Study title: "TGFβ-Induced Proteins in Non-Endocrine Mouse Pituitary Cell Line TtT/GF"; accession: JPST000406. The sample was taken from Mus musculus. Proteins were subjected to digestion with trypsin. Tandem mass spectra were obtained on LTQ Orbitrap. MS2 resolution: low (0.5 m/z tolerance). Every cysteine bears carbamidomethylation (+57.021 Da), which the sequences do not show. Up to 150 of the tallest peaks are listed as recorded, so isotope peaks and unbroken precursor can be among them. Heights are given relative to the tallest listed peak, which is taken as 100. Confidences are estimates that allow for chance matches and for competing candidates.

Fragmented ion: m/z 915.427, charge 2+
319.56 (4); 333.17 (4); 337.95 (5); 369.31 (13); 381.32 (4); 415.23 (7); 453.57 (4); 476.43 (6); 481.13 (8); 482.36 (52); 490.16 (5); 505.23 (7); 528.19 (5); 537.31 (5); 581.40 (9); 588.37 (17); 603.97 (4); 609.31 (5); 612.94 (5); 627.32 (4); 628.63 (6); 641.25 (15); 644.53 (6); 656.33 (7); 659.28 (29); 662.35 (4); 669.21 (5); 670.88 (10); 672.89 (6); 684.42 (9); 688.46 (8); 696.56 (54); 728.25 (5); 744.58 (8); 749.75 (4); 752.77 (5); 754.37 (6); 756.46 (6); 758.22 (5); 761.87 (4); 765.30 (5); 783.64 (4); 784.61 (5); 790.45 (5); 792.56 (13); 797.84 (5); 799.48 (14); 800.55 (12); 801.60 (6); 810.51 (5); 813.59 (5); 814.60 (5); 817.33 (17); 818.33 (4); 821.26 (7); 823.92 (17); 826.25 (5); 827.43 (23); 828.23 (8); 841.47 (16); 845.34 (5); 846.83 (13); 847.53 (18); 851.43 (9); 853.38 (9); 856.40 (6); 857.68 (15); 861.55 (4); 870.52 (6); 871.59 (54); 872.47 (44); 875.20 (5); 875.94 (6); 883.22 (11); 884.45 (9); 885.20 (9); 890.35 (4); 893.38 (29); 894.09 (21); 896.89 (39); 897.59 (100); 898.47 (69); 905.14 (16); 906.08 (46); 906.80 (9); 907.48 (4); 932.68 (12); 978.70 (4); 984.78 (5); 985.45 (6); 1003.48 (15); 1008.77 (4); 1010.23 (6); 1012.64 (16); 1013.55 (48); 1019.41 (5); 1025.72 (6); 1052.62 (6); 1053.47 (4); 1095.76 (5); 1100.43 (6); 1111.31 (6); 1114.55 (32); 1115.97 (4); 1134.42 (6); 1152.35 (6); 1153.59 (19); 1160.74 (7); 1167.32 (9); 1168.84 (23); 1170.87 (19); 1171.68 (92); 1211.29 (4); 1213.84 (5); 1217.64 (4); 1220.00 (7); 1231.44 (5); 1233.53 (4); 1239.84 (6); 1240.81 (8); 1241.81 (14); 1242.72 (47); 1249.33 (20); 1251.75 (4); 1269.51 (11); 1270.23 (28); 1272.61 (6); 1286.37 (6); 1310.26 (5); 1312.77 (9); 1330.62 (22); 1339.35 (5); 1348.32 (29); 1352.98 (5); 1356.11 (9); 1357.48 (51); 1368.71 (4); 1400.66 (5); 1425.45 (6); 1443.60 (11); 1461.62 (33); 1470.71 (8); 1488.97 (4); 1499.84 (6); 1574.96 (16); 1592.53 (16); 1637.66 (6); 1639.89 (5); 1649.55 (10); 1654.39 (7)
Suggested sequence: LDLMDAGTDAMDVLMGR[+6.0201] - firm
PTMs: a heavy SILAC label on R17; Elemental formula: C68[13C]6H126N20O27S3; Calculated mass: 1828.8465 Da; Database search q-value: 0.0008; Source protein: Dynamin-1-like protein (Dnm1l, Q8K1M6); Measured neutral mass: 1828.839 Da; Residues whose order the peaks leave open: L1-M4
Peaks accounted for: 369.31: y3+, 482.36: y4+, 581.40: y5+, 588.37: b5+, 641.25: b6-H2O+, 659.28: b6+, 696.56: y6+, 792.56: y15-H2O++, 799.48: b8-H2O+, 817.33: b8+, 818.33: b8+ isotope, 827.43: y7+, 898.47: y8+, 906.08: prec-H2O++, 985.45: b10-H2O+, 1003.48: b10+, 1013.55: y9+, 1114.55: y10+, 1134.42: b11+, 1153.59: y11-H2O+, 1171.68: y11+, 1231.44: b12-H2O+, 1242.72: y12+, 1249.33: b12+, 1330.62: b13-H2O+, 1357.48: y13+, 1443.60: b14-H2O+, 1461.62: b14+, 1470.71: y14-H2O+, 1592.53: b15+, 1649.55: b16+